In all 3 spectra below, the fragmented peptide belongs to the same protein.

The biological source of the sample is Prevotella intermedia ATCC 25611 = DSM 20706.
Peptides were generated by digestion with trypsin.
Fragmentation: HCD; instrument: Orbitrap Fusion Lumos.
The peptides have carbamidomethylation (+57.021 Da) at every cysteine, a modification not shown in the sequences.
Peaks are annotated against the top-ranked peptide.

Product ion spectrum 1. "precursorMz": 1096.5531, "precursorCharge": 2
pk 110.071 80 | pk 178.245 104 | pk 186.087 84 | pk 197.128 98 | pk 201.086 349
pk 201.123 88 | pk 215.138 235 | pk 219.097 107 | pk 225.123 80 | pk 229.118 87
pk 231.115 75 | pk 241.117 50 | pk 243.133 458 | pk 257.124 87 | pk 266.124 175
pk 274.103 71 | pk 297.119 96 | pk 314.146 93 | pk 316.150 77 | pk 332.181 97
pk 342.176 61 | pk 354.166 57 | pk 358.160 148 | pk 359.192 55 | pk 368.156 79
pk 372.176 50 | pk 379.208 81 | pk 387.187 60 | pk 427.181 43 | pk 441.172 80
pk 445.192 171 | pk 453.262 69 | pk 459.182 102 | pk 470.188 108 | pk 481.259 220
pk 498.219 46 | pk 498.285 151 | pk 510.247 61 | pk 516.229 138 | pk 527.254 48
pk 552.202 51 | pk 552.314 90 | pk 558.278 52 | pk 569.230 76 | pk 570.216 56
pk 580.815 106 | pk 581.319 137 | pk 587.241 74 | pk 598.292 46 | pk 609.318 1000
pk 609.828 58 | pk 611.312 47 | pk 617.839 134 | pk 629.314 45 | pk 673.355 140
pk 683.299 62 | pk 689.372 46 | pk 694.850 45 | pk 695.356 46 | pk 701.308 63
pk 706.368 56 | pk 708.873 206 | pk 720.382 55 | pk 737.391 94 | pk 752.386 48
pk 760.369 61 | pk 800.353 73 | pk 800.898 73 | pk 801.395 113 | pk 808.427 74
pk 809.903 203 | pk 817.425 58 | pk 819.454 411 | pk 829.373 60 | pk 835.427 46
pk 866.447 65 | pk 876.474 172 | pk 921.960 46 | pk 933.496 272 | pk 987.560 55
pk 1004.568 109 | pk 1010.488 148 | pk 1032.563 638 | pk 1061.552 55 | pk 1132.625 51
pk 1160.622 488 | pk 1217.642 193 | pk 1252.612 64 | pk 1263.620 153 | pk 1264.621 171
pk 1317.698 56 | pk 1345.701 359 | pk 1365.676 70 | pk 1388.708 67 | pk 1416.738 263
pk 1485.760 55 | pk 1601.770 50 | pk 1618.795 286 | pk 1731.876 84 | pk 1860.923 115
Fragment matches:
b5	609.318
b10	1032.563
b11	1160.622
internal IE	243.133
b7	819.454
b13	1345.701
y2-18	201.086
b16	1618.795
b9	933.496
b14	1416.738
internal IE-28	215.138
b4	481.259
b14^2+	708.873
b16^2+	809.903
b12	1217.642
internal HQ	266.124
b8	876.474
internal SDIE	445.192
internal DIE	358.160
b13^2+	673.355
a5	581.319
b18	1860.923
b16-17^2+	801.395
a10	1004.568
y2	219.097
b11^2+	580.815
y3	332.181
internal QGQ	314.146
internal PLGGVQ	552.314
internal DI-28	201.123
internal DI	229.118
internal GQA	257.124
internal QG	186.087
b17	1731.876
internal IHQ	379.208
H immonium	110.071
internal IE-18	225.123
internal SDI	316.150
b2	231.115
b16-18^2+	800.898
internal ASD	274.103
a4	453.262
b17^2+	866.447
internal MIHQ	510.247
internal GGVQ	342.176
internal ASDI	387.187
internal EIE-18	354.166
a13	1317.698
b6	706.368
b15-18	1485.760
a11	1132.625
b16-17	1601.770
internal EIE	372.176
b15^2+	752.386
b18-18^2+	921.960
Match: VMIHQPLGGVQGQASDIEIEA
Conf.: confident

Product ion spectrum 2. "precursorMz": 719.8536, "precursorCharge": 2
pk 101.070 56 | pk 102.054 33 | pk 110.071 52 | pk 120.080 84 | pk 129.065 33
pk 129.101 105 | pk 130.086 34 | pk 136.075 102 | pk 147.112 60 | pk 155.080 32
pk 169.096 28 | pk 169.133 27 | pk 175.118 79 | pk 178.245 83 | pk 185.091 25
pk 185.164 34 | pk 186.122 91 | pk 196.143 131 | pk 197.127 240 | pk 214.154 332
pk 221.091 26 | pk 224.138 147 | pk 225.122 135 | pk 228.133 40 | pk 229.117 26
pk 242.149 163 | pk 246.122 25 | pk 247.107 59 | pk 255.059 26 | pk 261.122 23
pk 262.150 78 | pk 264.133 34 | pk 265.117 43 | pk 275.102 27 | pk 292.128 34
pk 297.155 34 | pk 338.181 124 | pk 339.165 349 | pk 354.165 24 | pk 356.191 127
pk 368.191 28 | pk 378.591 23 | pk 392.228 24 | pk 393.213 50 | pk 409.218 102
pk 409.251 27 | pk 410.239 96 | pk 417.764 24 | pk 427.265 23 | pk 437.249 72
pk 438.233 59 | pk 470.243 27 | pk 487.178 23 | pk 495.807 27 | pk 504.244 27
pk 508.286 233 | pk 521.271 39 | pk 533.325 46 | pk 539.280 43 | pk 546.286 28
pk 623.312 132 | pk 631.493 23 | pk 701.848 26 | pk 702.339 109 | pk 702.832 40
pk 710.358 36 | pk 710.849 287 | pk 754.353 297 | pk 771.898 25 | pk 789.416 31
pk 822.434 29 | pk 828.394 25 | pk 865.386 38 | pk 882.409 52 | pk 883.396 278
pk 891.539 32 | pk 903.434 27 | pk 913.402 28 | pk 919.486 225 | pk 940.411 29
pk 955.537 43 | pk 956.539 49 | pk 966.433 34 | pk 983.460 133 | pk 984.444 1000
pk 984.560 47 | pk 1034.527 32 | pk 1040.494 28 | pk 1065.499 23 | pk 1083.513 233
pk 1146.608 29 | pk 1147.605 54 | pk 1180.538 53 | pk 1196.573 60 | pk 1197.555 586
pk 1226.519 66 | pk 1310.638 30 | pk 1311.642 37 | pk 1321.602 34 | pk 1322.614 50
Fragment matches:
y8	984.444
y10	1197.555
b3-17	339.165
a2	214.154
y6	754.353
prec-18^2+	710.849
y7	883.396
y4	508.286
y9	1083.513
b2	242.149
b2-18	224.138
b2-17	225.122
y5	623.312
b3	356.191
b3-18	338.181
y3	409.218
F immonium	120.080
y1	175.118
y2	262.150
b4-18	437.249
b4-17	438.233
a1	101.070
b5-17	539.280
internal LN	228.133
y7-18	865.386
y11 M+1	1311.642
y8-18	966.433
y11	1310.638
b8-18	913.402
y9-18	1065.499
Match: QLNVTQ(+0.98)MDVFSR
Conf.: confident

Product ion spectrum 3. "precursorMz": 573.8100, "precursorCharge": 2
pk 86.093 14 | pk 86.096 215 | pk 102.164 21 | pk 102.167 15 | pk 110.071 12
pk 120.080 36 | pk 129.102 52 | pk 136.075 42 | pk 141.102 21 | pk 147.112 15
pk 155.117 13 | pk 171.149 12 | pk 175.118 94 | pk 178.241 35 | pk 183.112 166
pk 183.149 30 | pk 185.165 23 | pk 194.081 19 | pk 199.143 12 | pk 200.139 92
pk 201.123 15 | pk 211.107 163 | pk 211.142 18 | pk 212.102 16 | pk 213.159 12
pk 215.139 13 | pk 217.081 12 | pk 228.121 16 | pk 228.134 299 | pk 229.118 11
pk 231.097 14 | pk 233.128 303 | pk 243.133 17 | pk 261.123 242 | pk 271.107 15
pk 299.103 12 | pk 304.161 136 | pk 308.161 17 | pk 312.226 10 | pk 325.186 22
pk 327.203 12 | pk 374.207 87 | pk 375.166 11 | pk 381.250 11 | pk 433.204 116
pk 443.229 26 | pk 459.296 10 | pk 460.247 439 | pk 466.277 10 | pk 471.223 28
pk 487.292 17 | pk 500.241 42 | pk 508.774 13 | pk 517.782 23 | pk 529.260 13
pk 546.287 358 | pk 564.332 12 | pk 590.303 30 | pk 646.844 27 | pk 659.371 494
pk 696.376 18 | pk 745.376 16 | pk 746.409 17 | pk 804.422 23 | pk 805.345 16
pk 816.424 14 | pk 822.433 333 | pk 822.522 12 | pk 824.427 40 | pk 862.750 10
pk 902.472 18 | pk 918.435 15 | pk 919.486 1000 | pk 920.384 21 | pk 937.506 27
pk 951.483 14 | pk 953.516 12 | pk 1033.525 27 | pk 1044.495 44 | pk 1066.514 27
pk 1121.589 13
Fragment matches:
y7	919.486
y5	659.371
y7^2+	460.247
y4	546.287
y6	822.433
internal PY-28	233.128
b2	228.134
internal PY	261.123
L/I immonium	86.096
b2-17	211.107
y2	304.161
y3	433.204
y1	175.118
a2	200.139
internal PYI	374.207
Y immonium	136.075
b4-17	471.223
y8	1033.525
y6-18	804.422
b3	325.186
internal LE	243.133
b3-17	308.161
internal PYIL	487.292
internal PYILEE	745.376
internal NP	212.102
y4-17	529.260
internal LE-28	215.139
internal NPY	375.166
Match: LNPYILEER
Conf.: confident

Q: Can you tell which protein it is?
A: ATP-dependent Clp protease proteolytic subunit (clpP, A0A2M8M9X5).

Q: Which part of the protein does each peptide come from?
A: LNPYILEER (30-38), QLNVTQMDVFSR (39-50), VMIHQPLGGVQGQASDIEIEA (147-167).

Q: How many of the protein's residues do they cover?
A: Covered: 42 of 229 residues = 18%.